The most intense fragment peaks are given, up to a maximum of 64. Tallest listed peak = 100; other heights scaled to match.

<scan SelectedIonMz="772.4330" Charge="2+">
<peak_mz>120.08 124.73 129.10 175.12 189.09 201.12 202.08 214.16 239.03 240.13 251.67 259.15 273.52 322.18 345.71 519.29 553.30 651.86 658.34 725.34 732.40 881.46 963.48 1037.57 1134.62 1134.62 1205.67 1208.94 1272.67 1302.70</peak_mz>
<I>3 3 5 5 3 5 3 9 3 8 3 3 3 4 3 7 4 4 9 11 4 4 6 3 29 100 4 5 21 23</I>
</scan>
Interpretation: QLPAPPEQVAAVAPR
Match confidence: probable, 90%
Lower-ranked matches: none close
Modified residues: none | Theoretical neutral mass: 1542.8518 Da | Mass error: -0.2 ppm | Explained intensity: 53% | Bonds covered: 4 of 14 | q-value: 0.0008 | Observed mass: 1542.851 Da
Annotation: y(1) (175.12); y(10) (1037.57); y(10) 2+ (519.29); y(11) (1134.62); y(13) (1302.70); y(13) 2+ (651.86); b(3)-NH3 (322.18); a(2) (214.16)

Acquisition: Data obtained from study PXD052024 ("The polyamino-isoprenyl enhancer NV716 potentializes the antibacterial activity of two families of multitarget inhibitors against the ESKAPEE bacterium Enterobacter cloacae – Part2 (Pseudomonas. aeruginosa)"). Sample: Pseudomonas aeruginosa BWHPSA046. Experimental condition: strain: PAO1; material: total cell lysate; extract: streptavidin enrichment of desthiobiotin-clicked proteins. Peptides were generated by digestion with trypsin. The data come from Q Exactive Plus. Multiply charged fragments may be listed at their singly charged m/z, since the data were charge-deconvoluted.